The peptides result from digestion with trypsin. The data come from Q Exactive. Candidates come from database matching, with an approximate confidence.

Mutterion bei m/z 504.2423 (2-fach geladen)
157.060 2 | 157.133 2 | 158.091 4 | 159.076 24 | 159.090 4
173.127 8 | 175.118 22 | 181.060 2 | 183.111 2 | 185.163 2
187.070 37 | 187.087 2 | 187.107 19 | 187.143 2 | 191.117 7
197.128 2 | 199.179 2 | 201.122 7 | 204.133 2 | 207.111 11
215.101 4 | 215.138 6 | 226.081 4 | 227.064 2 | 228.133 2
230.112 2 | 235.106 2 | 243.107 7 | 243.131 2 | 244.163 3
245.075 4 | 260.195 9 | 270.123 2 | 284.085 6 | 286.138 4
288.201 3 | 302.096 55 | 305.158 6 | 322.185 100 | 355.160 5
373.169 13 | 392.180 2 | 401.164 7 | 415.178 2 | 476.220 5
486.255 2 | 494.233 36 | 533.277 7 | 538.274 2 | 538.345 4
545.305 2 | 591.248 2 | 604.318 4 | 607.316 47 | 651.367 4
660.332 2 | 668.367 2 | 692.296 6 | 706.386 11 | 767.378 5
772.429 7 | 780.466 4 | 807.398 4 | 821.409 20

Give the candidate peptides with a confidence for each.
#1 GEDVIGDFR, 0.99

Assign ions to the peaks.
175.118 (y1), 322.185 (y2), 494.233 (y4), 607.316 (y5), 706.386 (y6), 821.409 (y7), 187.070 (b2), 302.096 (b3), 401.164 (b4), 158.091 (y1-NH3), 305.158 (y2-NH3), 476.220 (y4-H2O), 284.085 (b3-H2O), 159.076 (a2), 373.169 (a4), 187.107 (internal DV-CO), 215.101 (internal DV), 227.064 (internal ED-H2O), 245.075 (internal ED), 286.138 (internal IGD)

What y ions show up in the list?
y1, y2, y4, y5, y6 and y7.

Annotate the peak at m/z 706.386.
m/z 706.386 is assigned as y6, that is, the last 6 residues (VIGDFR), charge 1+.

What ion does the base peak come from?
The ion at m/z 322.185 is y2, corresponding to the last 2 residues (FR), charge 1+.